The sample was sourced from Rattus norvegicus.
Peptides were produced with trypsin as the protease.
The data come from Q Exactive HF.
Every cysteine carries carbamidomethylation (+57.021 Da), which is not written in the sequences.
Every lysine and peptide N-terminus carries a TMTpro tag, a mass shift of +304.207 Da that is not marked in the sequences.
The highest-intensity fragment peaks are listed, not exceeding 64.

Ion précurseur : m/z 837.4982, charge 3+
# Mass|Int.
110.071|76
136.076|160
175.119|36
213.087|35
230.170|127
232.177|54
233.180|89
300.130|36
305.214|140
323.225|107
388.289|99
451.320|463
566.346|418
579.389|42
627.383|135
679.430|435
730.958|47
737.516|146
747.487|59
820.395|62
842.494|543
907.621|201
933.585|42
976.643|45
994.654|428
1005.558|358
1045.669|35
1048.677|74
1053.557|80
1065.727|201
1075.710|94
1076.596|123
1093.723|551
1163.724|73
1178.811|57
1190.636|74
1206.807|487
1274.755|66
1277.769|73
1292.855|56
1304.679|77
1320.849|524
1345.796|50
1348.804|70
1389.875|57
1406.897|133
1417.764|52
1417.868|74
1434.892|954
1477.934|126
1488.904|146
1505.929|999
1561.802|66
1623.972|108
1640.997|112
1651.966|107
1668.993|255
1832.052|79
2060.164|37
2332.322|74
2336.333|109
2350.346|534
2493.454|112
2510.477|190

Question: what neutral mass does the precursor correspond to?
The m/z less the proton mass (1.00728), all multiplied by 3, is 2509.473 Da.

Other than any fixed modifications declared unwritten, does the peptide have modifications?
No, nothing to report.

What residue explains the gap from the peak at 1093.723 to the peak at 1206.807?
The gap is 113.084, which matches leucine or isoleucine (L/I), residue mass 113.084.

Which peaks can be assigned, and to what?
1505.929 -> b9, 1434.892 -> b8, 1093.723 -> b5, 842.494 -> y4, 1320.849 -> b7, 1206.807 -> b6, 451.320 -> y1, 679.430 -> y3, 994.654 -> b4, 566.346 -> y2, 1005.558 -> y5, 1668.993 -> b10, 907.621 -> b3, 1065.727 -> a5, 2510.477 -> prec, 136.076 -> Y immonium, 1488.904 -> b9-NH3, 737.516 -> b1, 305.214 -> intact tag, 1406.897 -> a8, 1477.934 -> a9, 1076.596 -> y6, 1640.997 -> a10, 1651.966 -> b10-NH3, 1075.710 -> b5-H2O, 1832.052 -> b11, 1304.679 -> y8, 1417.868 -> b8-NH3, 1190.636 -> y7, 1178.811 -> a6, 1292.855 -> a7, 1417.764 -> y9, 976.643 -> b4-H2O, 2060.164 -> b13, 300.130 -> int(NNA)

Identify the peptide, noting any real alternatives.
* KVASVLNNAYYLDK: secure

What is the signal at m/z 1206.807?
The peak at m/z 1206.807 is assigned to b6, which represents the first 6 residues (KVASVL), charge 1+.

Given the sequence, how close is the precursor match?
From the calculated m/z, 837.4981, an error of +0.1 ppm follows.

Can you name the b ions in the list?
b1, b3, b4, b5, b6, b7, b8, b9, b10, b11 and b13.